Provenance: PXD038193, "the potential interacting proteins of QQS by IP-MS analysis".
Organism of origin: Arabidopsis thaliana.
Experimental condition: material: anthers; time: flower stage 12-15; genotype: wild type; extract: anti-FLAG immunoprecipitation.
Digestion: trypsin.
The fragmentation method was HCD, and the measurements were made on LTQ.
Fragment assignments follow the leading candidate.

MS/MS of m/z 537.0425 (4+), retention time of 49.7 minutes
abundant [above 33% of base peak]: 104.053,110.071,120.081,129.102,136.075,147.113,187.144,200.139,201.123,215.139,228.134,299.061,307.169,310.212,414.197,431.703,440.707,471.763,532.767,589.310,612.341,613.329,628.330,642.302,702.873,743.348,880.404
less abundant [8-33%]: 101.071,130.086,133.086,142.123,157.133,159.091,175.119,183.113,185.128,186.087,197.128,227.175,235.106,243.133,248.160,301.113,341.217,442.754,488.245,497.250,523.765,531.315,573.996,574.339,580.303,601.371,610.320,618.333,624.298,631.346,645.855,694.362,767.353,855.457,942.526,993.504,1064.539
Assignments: 147.11 y1 +K; 248.16 y2 +T; 642.30 y5 +PC(cam)H; 743.35 y6 +T; 880.40 y7 +H; 440.71 y7 2+; 497.25 y8 2+ +L; 1064.54 y9 +A; 532.77 y9 2+; 589.31 y10 2+ +L; 645.86 y11 2+ +I; 702.87 y12 2+ +N; 215.14 b2 +LT; 628.33 b6; 855.46 b8 +IN; 129.10 y1-H2O; 130.09 y1-NH3; 624.30 y5-H2O; 431.70 y7-H2O 2+; 488.25 y8-H2O 2+; 523.77 y9-H2O 2+; 580.30 y10-H2O 2+; 694.36 y12-NH3 2+; 197.13 b2-H2O; 310.21 b3-H2O; 610.32 b6-H2O; 187.14 a2; 157.13 LA-CO internal; 185.13 LA internal; 186.09 GQ internal; 200.14 IN-CO internal; 227.18 IL internal; 228.13 IN internal; 301.11 GQD internal; 341.22 INI internal; 414.20 LGQD internal; 101.07 imm. Q; 110.07 imm. H
Call: LTLGQDINILALHTPC(cam)HTK
Assignment confidence: 99%
Could also be: none
Molecular formula: C94H157N27O28S
Precursor mass error: -0.1 ppm
Intensity explained: 65%
Order not fixed by the main ion series: L1-T2, L3-D6, P15-H17